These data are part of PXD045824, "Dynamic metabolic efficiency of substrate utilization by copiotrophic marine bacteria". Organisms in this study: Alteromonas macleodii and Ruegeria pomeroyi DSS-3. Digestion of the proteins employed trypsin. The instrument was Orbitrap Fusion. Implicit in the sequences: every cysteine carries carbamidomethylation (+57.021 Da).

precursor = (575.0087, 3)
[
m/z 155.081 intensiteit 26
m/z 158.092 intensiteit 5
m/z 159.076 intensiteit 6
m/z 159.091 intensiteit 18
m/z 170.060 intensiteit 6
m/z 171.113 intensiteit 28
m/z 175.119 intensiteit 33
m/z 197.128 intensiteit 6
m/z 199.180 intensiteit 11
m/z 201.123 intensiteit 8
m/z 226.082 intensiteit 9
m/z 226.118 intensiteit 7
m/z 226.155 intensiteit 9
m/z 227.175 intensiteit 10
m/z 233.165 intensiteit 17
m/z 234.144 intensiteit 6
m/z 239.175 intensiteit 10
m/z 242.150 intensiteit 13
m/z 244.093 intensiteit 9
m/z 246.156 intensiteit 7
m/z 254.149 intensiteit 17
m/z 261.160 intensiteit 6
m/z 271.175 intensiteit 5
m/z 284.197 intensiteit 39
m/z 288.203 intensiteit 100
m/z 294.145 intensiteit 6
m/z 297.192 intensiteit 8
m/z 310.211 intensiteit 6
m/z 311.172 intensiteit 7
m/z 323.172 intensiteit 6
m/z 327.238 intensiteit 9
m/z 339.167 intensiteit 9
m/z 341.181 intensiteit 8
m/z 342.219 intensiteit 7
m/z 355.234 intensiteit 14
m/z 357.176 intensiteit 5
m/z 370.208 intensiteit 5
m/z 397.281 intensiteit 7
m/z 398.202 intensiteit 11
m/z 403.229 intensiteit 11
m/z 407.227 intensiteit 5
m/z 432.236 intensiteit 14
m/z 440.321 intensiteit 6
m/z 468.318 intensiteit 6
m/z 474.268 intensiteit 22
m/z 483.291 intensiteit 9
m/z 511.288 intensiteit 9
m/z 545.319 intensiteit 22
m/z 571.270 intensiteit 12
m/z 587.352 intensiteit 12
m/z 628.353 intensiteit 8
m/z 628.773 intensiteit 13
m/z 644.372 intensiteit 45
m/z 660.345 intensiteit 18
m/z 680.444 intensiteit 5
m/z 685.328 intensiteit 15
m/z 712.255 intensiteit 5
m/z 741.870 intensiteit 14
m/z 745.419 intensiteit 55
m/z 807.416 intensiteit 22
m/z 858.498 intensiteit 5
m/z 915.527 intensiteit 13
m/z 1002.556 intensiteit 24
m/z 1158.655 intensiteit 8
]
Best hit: GLLLAPGVSGITGLADLR
How sure: near certain
Modifications: none | Formula: C77H135N21O23 | Monoisotopic mass: 1722.0040 Da | Protein: DNA-binding protein, excisionase family (SPO1792, Q5LSH6) | Protein positions: 144-161 | Taxon: Ruegeria pomeroyi | Neutral mass: 1722.004 Da
Labelled peaks: 155.081 = internal PG, 158.092 = y1-NH3, 159.076 = internal TG, 171.113 = b2, 175.119 = y1, 199.180 = internal LL-CO, 226.118 = internal APG, 227.175 = internal LL, 242.150 = internal GLA, 254.149 = internal PGV, 271.175 = y2-NH3, 284.197 = b3, 288.203 = y2, 341.181 = internal PGVS, 357.176 = internal GLAD, 397.281 = b4, 398.202 = internal PGVSG, 403.229 = y3, 440.321 = a5, 468.318 = b5, 474.268 = y4, 511.288 = internal PGVSGI, 587.352 = y5, 628.353 = y13^2+, 644.372 = y6, 745.419 = y7, 858.498 = y8, 915.527 = y9, 1002.556 = y10, 1158.655 = y12